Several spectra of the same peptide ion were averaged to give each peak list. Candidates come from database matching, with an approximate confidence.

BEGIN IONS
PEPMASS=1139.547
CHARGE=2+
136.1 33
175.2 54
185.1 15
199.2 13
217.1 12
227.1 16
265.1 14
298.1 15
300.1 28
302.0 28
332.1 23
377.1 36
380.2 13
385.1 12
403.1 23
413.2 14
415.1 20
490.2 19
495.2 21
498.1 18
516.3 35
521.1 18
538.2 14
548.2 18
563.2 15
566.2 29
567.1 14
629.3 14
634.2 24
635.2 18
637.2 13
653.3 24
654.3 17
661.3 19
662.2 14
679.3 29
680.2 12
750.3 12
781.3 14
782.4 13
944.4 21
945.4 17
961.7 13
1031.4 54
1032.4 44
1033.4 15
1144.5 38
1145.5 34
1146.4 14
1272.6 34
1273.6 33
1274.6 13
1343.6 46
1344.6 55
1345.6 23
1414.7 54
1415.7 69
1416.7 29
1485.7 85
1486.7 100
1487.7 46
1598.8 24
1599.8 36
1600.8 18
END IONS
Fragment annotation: 175.2 -> y1, 265.1 -> b2, 377.1 -> y3, 380.2 -> b3, 490.2 -> y4, 495.2 -> b4, 538.2 -> a5, 548.2 -> b5-H2O, 566.2 -> b5, 567.1 -> b5 isotope, 637.2 -> y10 2+, 653.3 -> y5, 661.3 -> b6-H2O, 679.3 -> b6, 680.2 -> b6 isotope, 782.4 -> y6, 945.4 -> y7, 1273.6 -> y10, 1274.6 -> y10 isotope, 1344.6 -> y11, 1345.6 -> y11 isotope, 1415.7 -> y12, 1416.7 -> y12 isotope, 1486.7 -> y13, 1487.7 -> y13 isotope, 1599.8 -> y14, 1600.8 -> y14 isotope
What it could be: {"YTDDALIAAAQLSYQ[+0.9840]YISDR": "low, 50%", "YTDDALIAAAQ[+0.9840]LSYQYISDR": "low, 50%"}

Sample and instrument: This sample is of Zea mays origin. The fragments were produced by HCD. Low-resolution MS/MS; allow 0.5 m/z on fragment masses.